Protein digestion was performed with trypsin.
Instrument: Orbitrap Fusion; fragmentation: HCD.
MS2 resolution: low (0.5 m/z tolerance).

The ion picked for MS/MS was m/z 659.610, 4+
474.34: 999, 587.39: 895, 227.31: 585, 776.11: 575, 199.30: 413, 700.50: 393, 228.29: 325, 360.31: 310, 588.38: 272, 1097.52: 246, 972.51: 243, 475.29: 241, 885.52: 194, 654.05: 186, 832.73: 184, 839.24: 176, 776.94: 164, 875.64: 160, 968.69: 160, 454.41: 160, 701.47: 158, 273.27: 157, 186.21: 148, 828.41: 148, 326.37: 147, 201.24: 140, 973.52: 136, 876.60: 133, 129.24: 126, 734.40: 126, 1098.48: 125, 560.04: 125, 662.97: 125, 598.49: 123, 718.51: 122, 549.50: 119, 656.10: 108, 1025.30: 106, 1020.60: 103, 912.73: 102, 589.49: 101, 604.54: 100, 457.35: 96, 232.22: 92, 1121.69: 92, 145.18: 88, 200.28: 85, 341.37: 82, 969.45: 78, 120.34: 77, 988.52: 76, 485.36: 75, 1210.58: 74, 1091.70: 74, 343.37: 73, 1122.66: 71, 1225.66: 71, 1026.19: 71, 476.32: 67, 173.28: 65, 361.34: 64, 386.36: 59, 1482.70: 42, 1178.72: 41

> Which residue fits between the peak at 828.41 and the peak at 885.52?
A difference of 57.11 is observed; it matches glycine (G), residue mass 57.02.

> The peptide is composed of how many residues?
Residues: 25.

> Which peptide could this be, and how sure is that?
LLVQPIREATGQEDISGQLINGAGR, almost certain

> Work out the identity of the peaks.
474.34 -> y(5), 587.39 -> y(6), 227.31 -> b(2), 776.11 -> b(14) 2+, 199.30 -> a(2), 700.50 -> y(7), 360.31 -> y(4), 588.38 -> y(6) 13C, 972.51 -> y(10), 475.29 -> y(5) 13C, 885.52 -> y(9), 654.05 -> b(12) 2+, 832.73 -> b(15) 2+, 968.69 -> b(18) 2+, 454.41 -> b(4), 701.47 -> y(7) 13C, 828.41 -> y(8), 326.37 -> b(3), 973.52 -> y(10) 13C, 718.51 -> b(13) 2+, 1025.30 -> b(19) 2+, 1020.60 -> b(9), 457.35 -> y(5)-NH3, 232.22 -> y(2), 1121.69 -> b(10), 1091.70 -> y(21) 2+, 343.37 -> y(4)-NH3, 1122.66 -> b(10) 13C, 361.34 -> y(4) 13C, 1178.72 -> b(11)

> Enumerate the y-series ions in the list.
y2, y4, y5, y6, y7, y8, y9, y10 and y21.

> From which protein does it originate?
WD repeat-containing protein 81 (Wdr81, Q5ND34), residues 606 to 630.